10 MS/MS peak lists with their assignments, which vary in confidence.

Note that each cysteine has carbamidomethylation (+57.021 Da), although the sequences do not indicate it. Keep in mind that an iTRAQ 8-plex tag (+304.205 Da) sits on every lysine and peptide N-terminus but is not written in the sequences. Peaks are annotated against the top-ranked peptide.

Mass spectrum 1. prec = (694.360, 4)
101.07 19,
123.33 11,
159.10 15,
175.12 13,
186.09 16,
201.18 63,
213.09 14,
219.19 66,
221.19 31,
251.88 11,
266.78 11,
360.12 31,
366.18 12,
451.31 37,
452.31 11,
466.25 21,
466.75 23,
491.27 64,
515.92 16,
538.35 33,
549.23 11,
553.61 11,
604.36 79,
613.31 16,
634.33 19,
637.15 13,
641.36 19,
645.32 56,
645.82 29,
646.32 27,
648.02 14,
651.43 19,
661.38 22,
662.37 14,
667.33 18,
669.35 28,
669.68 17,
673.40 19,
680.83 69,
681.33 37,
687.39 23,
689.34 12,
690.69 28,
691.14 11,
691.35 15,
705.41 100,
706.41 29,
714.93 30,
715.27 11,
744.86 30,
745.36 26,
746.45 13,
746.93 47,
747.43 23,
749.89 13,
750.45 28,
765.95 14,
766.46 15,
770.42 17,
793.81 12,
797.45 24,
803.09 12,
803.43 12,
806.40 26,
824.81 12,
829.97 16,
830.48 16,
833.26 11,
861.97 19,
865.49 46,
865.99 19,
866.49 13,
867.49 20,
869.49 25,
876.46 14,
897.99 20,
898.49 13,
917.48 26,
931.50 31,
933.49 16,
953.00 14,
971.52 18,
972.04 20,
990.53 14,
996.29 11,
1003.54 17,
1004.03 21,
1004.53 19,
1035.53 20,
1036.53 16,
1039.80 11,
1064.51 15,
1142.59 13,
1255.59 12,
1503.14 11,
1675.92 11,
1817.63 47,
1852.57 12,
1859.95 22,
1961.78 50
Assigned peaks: 451.31 -> y_1 +K, 538.35 -> y_2 +S, 705.41 -> y_3 +S[Phospho], 865.49 -> b_2 +KQ, 1035.53 -> b_13^2+, 687.39 -> y_3-18, 931.50 -> y_5-17, 645.82 -> y_9-98^2+, 689.34 -> y_10-98^2+, 452.31 -> y_1 13C, 706.41 -> y_3 13C
Peptide candidates:
#1 KQESM[Oxidation]ASNTPQRSS[Phospho]SK - 40%
#2 KQESM[Oxidation]ASNT[Phospho]PQRSSSK - 35%
#3 KQESM[Oxidation]ASNTPQRS[Phospho]SSK - 10%
#4 KQESM[Oxidation]ASNTPQRSSS[Phospho]K - 5%
The doubt is over which residue is modified.

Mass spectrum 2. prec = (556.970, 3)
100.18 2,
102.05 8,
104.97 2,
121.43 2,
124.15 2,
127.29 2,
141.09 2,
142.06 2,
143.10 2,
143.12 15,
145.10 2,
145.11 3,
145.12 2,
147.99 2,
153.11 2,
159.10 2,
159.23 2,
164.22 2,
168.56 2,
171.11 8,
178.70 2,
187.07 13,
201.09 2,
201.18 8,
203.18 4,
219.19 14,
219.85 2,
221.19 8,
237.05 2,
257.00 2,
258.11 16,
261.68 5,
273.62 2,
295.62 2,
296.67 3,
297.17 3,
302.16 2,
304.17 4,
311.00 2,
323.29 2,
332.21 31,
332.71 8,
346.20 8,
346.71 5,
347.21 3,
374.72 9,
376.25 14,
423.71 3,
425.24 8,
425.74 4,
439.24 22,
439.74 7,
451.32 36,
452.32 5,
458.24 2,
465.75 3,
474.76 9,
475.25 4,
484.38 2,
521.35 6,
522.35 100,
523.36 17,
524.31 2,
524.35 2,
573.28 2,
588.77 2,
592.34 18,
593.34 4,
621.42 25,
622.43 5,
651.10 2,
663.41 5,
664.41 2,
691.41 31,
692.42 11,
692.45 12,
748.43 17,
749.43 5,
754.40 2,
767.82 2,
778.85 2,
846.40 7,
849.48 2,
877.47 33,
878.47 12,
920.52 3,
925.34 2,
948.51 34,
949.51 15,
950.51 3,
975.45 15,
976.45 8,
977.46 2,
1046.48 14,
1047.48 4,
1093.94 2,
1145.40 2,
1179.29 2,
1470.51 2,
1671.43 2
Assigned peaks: 451.32 -> y_1 +K, 522.35 -> y_2 +A, 261.68 -> y_2^2+, 748.43 -> y_4 +LL, 374.72 -> y_4^2+, 849.48 -> y_5 +T, 425.24 -> y_5^2+, 920.52 -> y_6 +A, 592.34 -> y_9-18^2+, 452.32 -> y_1 13C, 523.36 -> y_2 13C
Peptide candidates:
#1 YGS[Phospho]GATLLAK - 80%
#2 Y[Phospho]GSGATLLAK - 10%
The doubt is over which residue is modified.

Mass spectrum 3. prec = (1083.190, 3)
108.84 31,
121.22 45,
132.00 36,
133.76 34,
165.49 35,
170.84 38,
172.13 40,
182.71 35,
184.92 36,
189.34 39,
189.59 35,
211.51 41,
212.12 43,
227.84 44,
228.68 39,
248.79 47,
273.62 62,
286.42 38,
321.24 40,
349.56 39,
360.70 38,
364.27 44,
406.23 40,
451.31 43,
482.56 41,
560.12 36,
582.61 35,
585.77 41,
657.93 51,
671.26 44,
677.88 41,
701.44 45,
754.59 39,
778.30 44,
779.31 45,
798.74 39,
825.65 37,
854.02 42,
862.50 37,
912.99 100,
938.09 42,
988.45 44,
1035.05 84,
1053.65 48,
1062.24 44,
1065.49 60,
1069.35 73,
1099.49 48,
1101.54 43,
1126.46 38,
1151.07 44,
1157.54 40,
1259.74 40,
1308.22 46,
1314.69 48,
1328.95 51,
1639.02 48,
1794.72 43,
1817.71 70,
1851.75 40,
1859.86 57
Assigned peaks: no ion series assigned
Peptide candidates: no peptide assigned

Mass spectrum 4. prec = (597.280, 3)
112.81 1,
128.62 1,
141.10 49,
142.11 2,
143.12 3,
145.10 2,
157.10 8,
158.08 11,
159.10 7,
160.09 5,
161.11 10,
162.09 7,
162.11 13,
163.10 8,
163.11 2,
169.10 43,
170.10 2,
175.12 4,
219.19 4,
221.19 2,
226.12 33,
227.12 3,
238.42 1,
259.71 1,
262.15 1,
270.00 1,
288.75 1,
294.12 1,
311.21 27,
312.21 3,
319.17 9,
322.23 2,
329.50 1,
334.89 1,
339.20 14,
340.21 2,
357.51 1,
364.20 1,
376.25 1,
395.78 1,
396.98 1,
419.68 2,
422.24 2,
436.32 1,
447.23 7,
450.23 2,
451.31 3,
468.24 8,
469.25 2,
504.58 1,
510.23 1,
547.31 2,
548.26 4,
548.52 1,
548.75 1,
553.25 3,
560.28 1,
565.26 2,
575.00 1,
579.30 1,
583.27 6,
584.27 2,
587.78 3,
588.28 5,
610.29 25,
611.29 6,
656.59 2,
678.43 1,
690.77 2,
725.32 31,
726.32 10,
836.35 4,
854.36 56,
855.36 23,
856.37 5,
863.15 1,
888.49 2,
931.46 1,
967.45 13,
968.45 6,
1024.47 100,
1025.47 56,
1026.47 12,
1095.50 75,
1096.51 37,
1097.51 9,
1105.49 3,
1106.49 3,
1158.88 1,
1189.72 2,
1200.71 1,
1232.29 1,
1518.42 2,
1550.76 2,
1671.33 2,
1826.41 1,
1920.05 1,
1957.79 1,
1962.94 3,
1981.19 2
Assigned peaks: no ion series assigned
Peptide candidates: no confident match

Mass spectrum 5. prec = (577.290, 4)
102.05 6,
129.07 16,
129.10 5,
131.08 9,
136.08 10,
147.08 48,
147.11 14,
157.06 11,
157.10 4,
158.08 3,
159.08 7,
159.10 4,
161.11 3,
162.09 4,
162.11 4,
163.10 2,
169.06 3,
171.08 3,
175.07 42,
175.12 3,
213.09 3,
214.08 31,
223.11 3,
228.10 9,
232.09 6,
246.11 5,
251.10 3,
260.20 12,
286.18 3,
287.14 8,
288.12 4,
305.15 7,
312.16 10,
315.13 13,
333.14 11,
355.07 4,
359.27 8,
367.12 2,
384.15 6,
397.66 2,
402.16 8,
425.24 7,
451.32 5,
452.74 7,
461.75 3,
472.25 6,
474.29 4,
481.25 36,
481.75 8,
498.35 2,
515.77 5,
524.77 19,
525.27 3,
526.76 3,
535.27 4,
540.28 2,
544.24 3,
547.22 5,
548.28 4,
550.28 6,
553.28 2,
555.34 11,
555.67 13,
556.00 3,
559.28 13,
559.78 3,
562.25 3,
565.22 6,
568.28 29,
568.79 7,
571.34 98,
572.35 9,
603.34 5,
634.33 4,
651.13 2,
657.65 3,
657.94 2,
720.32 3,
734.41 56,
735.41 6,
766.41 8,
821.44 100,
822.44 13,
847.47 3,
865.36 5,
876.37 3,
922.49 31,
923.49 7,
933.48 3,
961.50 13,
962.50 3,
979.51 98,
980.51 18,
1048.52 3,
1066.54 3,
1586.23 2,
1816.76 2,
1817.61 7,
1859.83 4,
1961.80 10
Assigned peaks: no ion series assigned
Peptide candidates: none found

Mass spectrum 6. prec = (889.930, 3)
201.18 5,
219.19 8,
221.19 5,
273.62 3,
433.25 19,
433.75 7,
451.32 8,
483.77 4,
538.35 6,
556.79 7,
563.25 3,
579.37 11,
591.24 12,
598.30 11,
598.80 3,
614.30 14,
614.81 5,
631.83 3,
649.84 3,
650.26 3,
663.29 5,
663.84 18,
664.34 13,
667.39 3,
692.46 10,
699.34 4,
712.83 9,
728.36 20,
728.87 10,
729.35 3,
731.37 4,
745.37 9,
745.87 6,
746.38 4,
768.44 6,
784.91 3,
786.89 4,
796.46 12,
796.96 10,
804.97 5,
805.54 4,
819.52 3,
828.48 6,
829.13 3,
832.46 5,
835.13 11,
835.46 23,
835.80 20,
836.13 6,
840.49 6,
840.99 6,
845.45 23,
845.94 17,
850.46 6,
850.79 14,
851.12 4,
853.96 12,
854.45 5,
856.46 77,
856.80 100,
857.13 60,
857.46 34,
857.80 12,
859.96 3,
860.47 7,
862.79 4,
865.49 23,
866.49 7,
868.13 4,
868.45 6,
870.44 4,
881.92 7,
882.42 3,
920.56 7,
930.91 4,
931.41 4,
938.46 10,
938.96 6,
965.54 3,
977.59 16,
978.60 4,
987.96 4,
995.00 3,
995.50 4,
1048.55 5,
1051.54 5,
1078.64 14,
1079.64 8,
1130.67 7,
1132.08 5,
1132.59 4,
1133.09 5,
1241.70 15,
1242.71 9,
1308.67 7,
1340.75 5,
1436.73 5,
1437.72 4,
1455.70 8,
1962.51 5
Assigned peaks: no ion series assigned
Peptide candidates: unknown

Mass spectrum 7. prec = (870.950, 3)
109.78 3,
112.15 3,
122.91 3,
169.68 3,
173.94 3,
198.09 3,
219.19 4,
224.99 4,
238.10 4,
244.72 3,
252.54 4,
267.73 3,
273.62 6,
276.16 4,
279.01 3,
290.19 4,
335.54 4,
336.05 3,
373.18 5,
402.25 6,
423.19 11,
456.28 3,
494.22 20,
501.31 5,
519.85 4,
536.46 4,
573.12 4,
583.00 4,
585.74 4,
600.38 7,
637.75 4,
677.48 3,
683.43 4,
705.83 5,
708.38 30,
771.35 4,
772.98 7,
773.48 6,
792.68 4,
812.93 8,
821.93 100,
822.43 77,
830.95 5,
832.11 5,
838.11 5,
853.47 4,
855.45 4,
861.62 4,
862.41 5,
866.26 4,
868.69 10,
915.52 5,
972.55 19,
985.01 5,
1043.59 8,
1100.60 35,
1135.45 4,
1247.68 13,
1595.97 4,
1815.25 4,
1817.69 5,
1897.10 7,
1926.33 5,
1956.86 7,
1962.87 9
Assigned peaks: no ion series assigned
Peptide candidates: no peptide assigned

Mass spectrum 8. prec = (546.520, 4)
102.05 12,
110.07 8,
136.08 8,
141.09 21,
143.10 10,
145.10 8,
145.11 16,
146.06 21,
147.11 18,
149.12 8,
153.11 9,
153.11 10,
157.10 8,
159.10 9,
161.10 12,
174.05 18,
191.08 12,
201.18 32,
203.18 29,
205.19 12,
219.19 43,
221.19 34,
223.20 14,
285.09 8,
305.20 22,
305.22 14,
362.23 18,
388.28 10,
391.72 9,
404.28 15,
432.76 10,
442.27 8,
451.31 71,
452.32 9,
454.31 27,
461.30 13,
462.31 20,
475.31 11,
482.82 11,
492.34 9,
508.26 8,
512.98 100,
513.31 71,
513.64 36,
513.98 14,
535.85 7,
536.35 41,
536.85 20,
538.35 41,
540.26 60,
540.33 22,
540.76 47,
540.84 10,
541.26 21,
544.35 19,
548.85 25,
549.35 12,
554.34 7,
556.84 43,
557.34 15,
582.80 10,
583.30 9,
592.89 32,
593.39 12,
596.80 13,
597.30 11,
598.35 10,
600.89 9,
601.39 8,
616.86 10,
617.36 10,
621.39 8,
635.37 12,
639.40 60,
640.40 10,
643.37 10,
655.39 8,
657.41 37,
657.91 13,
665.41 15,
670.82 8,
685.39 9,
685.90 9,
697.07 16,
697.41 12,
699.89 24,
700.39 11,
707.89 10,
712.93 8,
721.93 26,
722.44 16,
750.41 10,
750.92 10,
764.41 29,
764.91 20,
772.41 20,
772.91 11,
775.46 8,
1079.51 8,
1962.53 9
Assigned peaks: no ion series assigned
Peptide candidates: unidentified

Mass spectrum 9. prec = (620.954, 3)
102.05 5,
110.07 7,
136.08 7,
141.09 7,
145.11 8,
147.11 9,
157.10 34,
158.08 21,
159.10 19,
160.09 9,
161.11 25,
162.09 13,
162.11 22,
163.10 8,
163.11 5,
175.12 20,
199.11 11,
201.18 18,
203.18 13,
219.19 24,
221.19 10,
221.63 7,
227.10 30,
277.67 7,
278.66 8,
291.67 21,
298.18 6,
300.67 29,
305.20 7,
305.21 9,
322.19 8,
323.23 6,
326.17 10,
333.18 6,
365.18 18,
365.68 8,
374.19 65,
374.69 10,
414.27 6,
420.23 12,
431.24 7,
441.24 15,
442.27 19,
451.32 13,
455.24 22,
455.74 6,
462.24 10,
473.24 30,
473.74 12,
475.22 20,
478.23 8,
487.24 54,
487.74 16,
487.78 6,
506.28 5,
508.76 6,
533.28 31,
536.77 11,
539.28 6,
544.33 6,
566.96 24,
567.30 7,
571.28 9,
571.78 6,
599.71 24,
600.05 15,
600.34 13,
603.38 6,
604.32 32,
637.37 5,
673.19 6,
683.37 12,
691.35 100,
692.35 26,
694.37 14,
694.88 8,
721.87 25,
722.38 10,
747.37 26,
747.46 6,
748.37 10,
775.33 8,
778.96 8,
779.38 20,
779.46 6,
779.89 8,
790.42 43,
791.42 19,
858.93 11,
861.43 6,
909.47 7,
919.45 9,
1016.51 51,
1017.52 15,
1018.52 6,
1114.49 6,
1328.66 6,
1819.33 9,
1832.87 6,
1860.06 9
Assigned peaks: no ion series assigned
Peptide candidates: no reliable match

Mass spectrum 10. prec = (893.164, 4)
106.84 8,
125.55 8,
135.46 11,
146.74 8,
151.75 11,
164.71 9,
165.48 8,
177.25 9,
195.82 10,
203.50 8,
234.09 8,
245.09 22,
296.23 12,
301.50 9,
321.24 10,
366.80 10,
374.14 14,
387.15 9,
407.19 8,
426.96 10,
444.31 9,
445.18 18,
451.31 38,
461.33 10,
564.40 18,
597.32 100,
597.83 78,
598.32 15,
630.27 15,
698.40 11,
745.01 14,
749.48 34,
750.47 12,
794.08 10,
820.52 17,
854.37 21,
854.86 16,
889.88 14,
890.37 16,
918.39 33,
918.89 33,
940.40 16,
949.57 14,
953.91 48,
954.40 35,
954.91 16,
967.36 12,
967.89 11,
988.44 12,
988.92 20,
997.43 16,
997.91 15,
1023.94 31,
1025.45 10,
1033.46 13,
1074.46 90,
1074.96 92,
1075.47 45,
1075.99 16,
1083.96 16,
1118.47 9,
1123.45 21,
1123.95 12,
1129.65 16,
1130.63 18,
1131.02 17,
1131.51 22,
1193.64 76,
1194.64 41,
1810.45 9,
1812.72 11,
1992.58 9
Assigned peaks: no ion series assigned
Peptide candidates: no peptide assigned

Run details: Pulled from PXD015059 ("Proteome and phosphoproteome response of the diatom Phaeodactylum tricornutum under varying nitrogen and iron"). Derived from Phaeodactylum tricornutum. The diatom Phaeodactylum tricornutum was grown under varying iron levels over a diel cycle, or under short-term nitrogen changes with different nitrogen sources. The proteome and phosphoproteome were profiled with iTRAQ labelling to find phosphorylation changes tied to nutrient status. Instrument used: LTQ Orbitrap Velos. MS2 resolution: low (0.5 m/z tolerance).